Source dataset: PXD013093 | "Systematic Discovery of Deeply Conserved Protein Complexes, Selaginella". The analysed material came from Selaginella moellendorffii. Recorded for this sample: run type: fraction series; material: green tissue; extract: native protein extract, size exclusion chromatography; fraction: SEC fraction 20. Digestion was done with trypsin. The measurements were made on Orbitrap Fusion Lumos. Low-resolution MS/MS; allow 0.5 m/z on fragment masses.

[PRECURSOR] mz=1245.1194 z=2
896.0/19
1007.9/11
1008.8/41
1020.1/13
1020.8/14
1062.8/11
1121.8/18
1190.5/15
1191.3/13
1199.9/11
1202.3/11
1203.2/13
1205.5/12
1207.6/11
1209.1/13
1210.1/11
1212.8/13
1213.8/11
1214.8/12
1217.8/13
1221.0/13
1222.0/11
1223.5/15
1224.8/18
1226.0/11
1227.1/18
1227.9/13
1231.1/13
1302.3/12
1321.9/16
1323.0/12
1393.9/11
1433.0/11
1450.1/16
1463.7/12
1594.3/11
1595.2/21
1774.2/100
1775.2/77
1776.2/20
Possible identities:
1. IESADSIPNLQSIIDASDGAM[Oxidation]VAR [0.60]
2. anything else [0.40]
Observed mass: 2488.224 Da
Labelled peaks: 1008.8 y10; 1121.8 y11; 1217.8 y12-NH3; 1321.9 y13; 1323.0 y13 13C; 1450.1 y14; 1774.2 y17; 1775.2 y17 13C